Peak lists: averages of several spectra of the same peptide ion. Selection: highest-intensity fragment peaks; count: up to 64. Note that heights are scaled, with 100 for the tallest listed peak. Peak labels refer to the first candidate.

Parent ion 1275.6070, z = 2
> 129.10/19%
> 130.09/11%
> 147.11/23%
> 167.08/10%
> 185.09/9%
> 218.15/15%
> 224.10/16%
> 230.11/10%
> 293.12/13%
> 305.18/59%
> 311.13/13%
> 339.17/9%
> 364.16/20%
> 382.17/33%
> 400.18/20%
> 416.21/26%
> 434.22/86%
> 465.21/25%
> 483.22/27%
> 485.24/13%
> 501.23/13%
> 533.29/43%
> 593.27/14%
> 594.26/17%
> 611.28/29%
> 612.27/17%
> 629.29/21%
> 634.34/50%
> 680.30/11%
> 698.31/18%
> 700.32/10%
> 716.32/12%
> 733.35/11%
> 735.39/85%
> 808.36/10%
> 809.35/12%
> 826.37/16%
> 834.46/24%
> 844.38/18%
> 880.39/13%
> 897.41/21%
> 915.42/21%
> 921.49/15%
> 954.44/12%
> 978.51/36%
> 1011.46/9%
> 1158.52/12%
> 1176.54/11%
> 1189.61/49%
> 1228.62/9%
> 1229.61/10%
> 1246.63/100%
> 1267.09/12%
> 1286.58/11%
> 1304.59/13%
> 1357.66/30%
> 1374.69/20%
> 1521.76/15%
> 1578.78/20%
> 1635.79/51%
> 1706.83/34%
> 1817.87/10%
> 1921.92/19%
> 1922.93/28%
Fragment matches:
y1 +K 147.11
y2 +A 218.15
y3 +S 305.18
y4 +E 434.22
y5 +V 533.29
y6 +T 634.34
y7 +T 735.39
y8 +V 834.46
y9 +S 921.49
y10 +G 978.51
y12 +PN 1189.61
y13 +G 1246.63
y14 +Q 1374.69
y15 +F 1521.76
y16 +G 1578.78
y17 +G 1635.79
y18 +A 1706.83
y20 +SQ 1921.92
b5 400.18
b6 +T 501.23
b7 +Q 629.29
b8 +S 716.32
b9 +Q 844.38
b10 +A 915.42
b13 +GGF 1176.54
b14 +Q 1304.59
y1-H2O 129.10
y1-NH3 130.09
y4-H2O 416.21
y13-H2O 1228.62
y13-NH3 1229.61
y14-NH3 1357.66
y19-NH3 1817.87
b3-H2O 224.10
b4-H2O 311.13
b5-H2O 382.17
b6-H2O 483.22
b7-H2O 611.28
b8-H2O 698.31
b9-H2O 826.37
b10-H2O 897.41
b12-H2O 1011.46
b13-H2O 1158.52
b14-H2O 1286.58
prec-NH3++ 1267.09
internal-PS-H2O 167.08
internal-PS 185.09
internal-TQ 230.11
internal-PSATQ 485.24
b7-H2O iso1 612.27
y20 iso1 1922.93
Candidate peptides:
* SGPSATQSQAGGFQGPNGSVTTVESAK (confident)
Modified residues: none
Stretches of unproven order: S1-A5, P16-N17

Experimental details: Sample species: Escherichia coli. The peptide ions were fragmented by HCD.